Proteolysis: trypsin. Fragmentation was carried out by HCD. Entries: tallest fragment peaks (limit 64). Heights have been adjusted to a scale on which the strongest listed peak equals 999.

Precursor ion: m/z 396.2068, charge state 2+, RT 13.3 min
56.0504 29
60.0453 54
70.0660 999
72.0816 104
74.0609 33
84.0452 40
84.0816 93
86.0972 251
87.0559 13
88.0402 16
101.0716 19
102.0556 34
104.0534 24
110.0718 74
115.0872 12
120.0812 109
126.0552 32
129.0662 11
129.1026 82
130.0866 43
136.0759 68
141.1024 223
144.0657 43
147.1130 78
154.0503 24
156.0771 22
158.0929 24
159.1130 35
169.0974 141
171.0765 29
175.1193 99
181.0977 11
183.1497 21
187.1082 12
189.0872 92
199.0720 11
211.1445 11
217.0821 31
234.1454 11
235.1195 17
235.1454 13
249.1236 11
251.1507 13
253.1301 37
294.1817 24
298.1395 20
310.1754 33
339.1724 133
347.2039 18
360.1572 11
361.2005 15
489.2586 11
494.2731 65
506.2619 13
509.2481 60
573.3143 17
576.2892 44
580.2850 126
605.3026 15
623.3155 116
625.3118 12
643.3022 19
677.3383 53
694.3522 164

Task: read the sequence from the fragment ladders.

Charge 2+ and m/z 396.2068 put the neutral mass of the precursor at 790.399 Da.

Reading the y ions from the C-terminus, with water plus a proton (19.018) as the start:
y1 175.1193: +156.1015 = R
y3 347.2039: +172.0846 = a gap that may be A + T (this step gives no order)
y4 494.2731: +147.0692 = F
y5 623.3155: +129.0424 = E
y6 694.3522: +71.0367 = A
MH+ exceeds the last y ion by 97.05, corresponding to P

In the b series, reading runs from the N-terminus and begins at a proton (1.007):
b2 169.0974: +168.0901 = a gap that may be A + P (this step gives no order)
b3 298.1395: +129.0421 = E

Result: PAEF{172.0846}R, incomplete where a mass is shown.

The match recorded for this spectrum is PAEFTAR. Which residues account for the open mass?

172.0846 = TA (calculated 172.085)
The peptide's calculated mass is 790.397 Da.

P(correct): 0.95
Fragment assignments:
y1: 175.1193
y3: 347.2039
y4: 494.2731
y5: 623.3155
y6: 694.3522
b2: 169.0974
b3: 298.1395
y1-NH3: 158.0929
y5-H2O: 605.3026
a2: 141.1024
int FT: 249.1236
imm(P): 70.0660
imm(T): 74.0609
imm(E-H2O): 84.0452
imm(E): 102.0556
imm(F): 120.0812